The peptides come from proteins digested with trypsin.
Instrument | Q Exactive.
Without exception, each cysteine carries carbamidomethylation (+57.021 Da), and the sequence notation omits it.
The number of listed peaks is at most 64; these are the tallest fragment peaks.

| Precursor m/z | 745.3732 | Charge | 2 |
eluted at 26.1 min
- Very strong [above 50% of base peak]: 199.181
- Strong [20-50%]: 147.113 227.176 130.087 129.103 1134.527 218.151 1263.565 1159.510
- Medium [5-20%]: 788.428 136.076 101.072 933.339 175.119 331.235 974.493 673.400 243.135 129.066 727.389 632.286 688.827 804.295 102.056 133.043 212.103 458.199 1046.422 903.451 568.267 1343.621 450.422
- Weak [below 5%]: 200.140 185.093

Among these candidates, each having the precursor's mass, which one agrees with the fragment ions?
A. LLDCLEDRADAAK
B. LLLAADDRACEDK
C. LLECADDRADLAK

C, sequence LLECADDRADLAK. Match counts for b and y ions: 7 for A, 6 for B and 14 for C.

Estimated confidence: 0.99
Marked peaks: 147.11 y(1), 218.15 y(2), 331.24 y(3), 673.40 y(6), 788.43 y(7), 903.45 y(8), 974.49 y(9), 1134.53 y(10), 1263.57 y(11), 632.29 y(11)²⁺, 688.83 y(12)²⁺, 227.18 b(2), 1159.51 b(10), 1343.62 b(12), 129.10 y(1)-H2O, 130.09 y(1)-NH3, 200.14 y(2)-H2O, 199.18 a(2), 243.14 internal LE, 458.20 internal ADDR, 102.06 imm. E, 133.04 imm. C(cam)